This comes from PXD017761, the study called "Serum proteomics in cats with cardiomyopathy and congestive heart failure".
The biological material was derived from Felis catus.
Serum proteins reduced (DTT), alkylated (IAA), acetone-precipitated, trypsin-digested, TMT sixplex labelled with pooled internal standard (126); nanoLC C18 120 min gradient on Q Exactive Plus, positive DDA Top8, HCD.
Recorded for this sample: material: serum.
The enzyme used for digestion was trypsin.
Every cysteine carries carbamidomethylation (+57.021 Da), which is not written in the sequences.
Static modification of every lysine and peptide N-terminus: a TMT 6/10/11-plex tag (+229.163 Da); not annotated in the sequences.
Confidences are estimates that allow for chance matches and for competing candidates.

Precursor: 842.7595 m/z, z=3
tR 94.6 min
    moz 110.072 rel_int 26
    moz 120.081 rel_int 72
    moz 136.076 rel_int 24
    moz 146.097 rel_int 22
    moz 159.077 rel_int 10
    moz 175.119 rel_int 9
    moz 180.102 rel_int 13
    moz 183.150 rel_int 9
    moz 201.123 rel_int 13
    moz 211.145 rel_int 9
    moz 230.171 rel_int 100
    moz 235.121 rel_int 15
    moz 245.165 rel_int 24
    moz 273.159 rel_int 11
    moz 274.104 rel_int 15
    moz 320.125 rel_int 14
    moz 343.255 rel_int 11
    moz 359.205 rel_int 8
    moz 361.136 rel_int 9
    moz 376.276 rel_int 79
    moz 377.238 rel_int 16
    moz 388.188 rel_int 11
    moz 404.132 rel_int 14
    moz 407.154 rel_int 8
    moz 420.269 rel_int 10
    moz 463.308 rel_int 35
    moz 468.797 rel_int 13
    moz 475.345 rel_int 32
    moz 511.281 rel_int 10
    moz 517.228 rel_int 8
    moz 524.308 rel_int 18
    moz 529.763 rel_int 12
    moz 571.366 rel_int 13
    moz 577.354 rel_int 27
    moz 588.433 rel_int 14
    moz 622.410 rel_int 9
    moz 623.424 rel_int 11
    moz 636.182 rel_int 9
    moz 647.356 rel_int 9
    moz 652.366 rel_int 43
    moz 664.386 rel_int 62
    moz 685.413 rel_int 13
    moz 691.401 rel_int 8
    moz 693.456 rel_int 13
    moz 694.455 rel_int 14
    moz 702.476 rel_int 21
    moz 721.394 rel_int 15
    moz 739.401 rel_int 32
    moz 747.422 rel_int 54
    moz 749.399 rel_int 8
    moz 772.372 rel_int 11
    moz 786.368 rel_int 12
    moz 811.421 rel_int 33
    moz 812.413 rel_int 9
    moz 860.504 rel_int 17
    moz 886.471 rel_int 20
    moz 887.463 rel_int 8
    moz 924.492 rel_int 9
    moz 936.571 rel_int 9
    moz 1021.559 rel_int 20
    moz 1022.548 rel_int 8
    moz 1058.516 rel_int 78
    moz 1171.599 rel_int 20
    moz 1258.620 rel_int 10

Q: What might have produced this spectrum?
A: FFQSFGDLSSADAIM[Oxidation]SNSK, 99%

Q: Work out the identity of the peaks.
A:
230.171,cleaved tag
376.276,y1
1058.516,b7
120.081,immonium F
664.386,y4
747.422,y5-CH4SO
652.366,b3
463.308,y2
811.421,y5
739.401,b4
577.354,y3
1171.599,b8
886.471,b5
524.308,b2
860.504,y6-CH4SO
377.238,b1
274.104,int(SAD)
721.394,b4-H2O
320.125,int(FGD)
201.123,int(LS)
1258.620,b9
159.077,int(SA)
647.356,y4-NH3
361.136,int(SSAD)
924.492,y6
407.154,int(SFGD)

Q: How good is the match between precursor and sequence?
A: Against the calculated m/z of 842.7577, the error is +2.1 ppm.

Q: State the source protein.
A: Globin A1 (GLNA1, M3WVZ4), residues 42 to 60.

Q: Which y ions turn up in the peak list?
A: y1, y2, y3, y4, y5 and y6.

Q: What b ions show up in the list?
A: b1, b2, b3, b4, b5, b7, b8 and b9.